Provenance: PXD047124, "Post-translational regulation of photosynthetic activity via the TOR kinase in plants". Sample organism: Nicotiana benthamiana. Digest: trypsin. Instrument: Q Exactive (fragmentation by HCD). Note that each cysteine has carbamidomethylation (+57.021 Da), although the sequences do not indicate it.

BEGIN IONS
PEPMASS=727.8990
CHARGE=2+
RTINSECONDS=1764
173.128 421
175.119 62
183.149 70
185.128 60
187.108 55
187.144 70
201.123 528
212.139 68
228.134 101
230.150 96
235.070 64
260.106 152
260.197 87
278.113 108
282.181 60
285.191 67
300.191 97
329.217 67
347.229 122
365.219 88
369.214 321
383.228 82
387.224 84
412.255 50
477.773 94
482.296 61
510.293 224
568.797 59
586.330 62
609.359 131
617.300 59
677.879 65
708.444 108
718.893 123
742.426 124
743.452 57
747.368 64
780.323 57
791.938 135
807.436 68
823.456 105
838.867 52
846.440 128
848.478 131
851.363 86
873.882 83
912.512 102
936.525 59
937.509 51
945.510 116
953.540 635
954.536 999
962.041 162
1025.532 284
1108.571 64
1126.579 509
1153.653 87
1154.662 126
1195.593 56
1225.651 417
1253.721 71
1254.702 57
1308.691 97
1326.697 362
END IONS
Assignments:
m/z 260.197: y2 +LK
m/z 347.229: y3 +S
m/z 510.293: y4 +Y
m/z 609.359: y5 +V
m/z 823.456: y7 +DV
m/z 1025.532: y9 +AM
m/z 1126.579: y10 +T
m/z 1225.651: y11 +V
m/z 1326.697: y12 +T
m/z 230.150: b2 +KT
m/z 329.217: b3 +V
m/z 747.368: b7
m/z 846.440: b8 +V
m/z 945.510: b9 +V
m/z 1108.571: b10 +Y
m/z 1195.593: b11 +S
m/z 1308.691: b12 +L
m/z 212.139: b2-H2O
m/z 412.255: b4-H2O
m/z 718.893: precursor-H2O^2
Call: KTVTAMDVVYSLK
Confidence: almost certain, 99%
Other candidates: n/a
Modifications: none
Precursor error: -1.1 ppm
Bond coverage: 11 of 12
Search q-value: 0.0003
Protein match: Histone H4 (LOC104241110, A0A1U7XTQ5)
Neutral mass: 1453.783 Da
Order not shown by the fragments: A5-M6
Likely co-fragmented peptide: TVVSIPNGPSALAVK, charge 2, m/z 726.92; its peaks: b2 201.123, b3 300.191, b4 387.224, y10 953.540, y12 1153.653